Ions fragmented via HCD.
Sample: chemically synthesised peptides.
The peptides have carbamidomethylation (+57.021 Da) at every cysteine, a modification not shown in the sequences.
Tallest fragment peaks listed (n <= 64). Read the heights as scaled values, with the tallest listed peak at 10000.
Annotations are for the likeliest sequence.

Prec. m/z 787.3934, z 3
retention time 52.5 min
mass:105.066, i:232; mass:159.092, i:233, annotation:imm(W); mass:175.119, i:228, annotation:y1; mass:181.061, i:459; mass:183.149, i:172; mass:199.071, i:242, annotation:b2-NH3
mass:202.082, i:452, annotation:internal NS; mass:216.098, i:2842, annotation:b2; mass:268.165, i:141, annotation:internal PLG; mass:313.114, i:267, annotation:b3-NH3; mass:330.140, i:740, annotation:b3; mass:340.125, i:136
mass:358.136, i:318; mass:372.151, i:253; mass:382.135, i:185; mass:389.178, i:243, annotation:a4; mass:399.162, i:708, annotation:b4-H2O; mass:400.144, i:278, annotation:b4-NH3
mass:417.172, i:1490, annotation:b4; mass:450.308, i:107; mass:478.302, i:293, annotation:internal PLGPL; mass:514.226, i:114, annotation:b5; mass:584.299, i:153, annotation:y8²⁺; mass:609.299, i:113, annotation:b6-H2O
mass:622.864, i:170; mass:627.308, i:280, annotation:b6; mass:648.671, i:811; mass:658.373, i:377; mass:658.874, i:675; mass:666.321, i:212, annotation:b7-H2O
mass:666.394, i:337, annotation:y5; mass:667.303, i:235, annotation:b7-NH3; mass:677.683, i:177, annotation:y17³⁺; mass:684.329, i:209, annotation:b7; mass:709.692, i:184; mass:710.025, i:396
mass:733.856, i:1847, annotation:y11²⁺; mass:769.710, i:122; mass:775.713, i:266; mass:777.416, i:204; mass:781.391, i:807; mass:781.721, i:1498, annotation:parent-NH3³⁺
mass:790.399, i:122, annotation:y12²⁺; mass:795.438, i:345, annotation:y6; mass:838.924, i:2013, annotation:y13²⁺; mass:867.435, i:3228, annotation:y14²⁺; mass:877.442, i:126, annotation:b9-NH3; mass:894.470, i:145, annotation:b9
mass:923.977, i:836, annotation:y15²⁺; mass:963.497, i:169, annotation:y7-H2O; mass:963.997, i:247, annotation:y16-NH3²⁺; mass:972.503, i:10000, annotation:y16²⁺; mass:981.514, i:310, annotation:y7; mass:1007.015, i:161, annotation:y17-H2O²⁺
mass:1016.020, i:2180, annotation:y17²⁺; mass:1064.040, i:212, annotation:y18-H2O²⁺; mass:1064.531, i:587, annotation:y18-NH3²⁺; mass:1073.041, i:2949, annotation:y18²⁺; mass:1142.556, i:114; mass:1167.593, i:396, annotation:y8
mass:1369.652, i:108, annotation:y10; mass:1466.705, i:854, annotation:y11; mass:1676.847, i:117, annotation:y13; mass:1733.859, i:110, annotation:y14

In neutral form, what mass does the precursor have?
Applying (m/z − 1.00728) × 3 yields 2359.158 Da.

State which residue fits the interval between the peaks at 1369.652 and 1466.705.
Subtraction gives 97.053, which matches the residue mass of proline (P) (97.053).

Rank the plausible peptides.
SQNSPLGPLPSDWWESYLKR
Confidence: very high